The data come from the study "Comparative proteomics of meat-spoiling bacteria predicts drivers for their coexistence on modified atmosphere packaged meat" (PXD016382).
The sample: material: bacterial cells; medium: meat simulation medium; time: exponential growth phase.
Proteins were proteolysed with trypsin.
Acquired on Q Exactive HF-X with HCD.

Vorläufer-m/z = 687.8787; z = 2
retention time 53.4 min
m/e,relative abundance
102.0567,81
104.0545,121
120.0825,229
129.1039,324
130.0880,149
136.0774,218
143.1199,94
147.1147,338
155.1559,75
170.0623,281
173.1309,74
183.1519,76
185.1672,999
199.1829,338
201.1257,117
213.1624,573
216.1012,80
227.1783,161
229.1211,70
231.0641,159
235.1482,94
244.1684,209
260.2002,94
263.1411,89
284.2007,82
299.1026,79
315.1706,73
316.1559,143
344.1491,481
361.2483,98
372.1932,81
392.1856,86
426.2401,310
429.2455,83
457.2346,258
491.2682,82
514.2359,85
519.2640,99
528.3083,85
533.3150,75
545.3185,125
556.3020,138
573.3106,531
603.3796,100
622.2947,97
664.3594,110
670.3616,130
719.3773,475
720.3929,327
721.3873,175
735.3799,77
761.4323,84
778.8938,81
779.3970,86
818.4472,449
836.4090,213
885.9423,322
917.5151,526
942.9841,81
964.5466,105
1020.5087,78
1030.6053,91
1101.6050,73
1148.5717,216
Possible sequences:
1. ILGAADVISEMQK - high, 85%
Modifications: none
Formula: C59H103N15O20S
Backbone bonds with an ion: 6 of 12
Measured neutral mass: 1373.743 Da
Cleavage: one end was not made by the enzyme
Residues the ladder does not order: A5-V7, S9-Q12
Fragment matches: 147.1147 -> y1, 622.2947 -> y5, 735.3799 -> y6, 1020.5087 -> y9, 1148.5717 -> y11, 227.1783 -> b2, 284.2007 -> b3, 129.1039 -> y1-H2O, 130.0880 -> y1-NH3, 199.1829 -> a2, 102.0567 -> immonium E, 104.0545 -> immonium M